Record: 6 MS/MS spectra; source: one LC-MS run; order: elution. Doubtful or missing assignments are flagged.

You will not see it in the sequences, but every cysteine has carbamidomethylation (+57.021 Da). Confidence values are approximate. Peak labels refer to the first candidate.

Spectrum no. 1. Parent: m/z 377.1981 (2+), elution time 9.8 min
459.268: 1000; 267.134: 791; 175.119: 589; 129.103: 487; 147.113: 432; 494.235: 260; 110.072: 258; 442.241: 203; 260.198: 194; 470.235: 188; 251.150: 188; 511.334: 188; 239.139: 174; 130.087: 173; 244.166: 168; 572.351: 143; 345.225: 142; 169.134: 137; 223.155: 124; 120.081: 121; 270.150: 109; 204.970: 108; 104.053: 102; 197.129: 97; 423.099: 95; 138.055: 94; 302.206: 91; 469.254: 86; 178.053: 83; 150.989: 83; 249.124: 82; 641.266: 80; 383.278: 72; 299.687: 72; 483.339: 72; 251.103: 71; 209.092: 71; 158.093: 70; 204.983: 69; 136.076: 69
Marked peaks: none made
Peptide: no reliable match
Neutral mass: 752.382 Da

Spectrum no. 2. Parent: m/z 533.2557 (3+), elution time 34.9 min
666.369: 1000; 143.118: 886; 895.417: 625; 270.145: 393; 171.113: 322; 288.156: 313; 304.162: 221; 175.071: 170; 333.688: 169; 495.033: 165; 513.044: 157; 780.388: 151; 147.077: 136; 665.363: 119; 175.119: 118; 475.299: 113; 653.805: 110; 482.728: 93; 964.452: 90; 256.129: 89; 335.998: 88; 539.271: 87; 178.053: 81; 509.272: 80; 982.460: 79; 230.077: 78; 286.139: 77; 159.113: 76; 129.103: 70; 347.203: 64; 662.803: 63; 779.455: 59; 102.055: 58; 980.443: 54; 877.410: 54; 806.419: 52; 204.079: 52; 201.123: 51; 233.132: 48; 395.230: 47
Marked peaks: none made
Peptide: no confident match
Neutral mass: 1596.745 Da

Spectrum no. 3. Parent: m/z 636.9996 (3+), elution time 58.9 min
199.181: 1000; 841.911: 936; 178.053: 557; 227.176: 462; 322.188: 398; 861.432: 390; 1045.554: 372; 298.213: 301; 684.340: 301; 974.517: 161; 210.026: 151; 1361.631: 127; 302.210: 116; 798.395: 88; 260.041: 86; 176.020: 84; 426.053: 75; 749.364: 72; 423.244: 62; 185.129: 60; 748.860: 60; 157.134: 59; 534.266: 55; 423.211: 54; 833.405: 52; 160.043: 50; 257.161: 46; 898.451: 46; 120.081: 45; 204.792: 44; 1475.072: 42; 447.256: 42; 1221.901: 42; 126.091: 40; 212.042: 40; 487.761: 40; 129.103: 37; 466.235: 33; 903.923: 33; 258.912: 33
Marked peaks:
- 322.188: y2 +FR
- 534.266: y4 +PD
- 684.340: y11 2+
- 748.860: y12 2+ +E
- 798.395: y13 2+ +V
- 841.911: y14 2+ +S
- 898.451: y15 2+ +I
- 227.176: b2 +LI
- 833.405: y14-NH3 2+
- 199.181: a2
- 120.081: immonium F
- 749.364: y12 2+ iso1
Peptide: LISVEPRPEQPEPDFR
Match probability: 90%
Could also be: none found
Modifications: none
Species: Homo sapiens
Neutral mass: 1907.977 Da
Another precursor seems to contribute: LIALGEENATLK (2+), giving b3 298.213, y8 861.432, y9 974.517, y10 1045.554

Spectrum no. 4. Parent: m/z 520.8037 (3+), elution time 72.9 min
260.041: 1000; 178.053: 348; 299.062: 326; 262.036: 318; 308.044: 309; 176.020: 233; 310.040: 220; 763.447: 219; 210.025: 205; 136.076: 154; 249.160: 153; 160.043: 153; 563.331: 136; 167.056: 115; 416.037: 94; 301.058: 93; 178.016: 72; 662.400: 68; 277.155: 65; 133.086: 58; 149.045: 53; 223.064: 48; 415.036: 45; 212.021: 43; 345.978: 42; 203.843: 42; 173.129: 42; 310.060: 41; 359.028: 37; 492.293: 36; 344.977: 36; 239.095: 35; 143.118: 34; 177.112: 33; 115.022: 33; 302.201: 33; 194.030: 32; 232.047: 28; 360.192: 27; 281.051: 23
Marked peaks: none made
Peptide: no peptide assigned
Neutral mass: 1559.389 Da

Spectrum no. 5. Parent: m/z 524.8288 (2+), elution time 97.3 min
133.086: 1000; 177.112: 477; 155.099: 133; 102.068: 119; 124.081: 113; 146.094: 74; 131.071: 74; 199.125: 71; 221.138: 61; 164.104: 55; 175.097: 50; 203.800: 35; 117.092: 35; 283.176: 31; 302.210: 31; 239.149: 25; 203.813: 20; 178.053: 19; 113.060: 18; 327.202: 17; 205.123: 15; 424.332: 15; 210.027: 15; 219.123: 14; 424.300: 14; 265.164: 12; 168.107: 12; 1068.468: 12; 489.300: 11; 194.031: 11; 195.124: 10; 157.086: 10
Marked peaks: none made
Peptide: unidentified
Neutral mass: 1047.643 Da

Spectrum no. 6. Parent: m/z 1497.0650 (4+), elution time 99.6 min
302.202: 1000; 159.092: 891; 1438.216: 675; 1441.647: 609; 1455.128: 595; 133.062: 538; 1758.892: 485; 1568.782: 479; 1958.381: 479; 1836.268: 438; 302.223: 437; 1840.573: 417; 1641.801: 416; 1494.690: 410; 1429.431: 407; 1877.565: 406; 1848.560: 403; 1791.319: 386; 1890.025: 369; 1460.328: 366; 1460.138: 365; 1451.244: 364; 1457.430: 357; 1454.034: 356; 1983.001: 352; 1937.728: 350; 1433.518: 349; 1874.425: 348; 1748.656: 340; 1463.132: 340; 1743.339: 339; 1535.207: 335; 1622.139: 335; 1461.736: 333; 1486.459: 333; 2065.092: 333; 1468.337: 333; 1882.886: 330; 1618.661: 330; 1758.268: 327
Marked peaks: none made
Peptide: no confident match
Neutral mass: 5984.231 Da

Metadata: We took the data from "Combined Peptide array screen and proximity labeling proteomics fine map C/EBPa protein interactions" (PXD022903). Sample source (organism): Homo sapiens. The sample: strain: NB4; material: cells; extract: neutravidin pulldown of biotinylated proteins; method: BioID, label-free DDA, Q Exactive HF-X. Digestion was done with trypsin. The fragmentation method was HCD.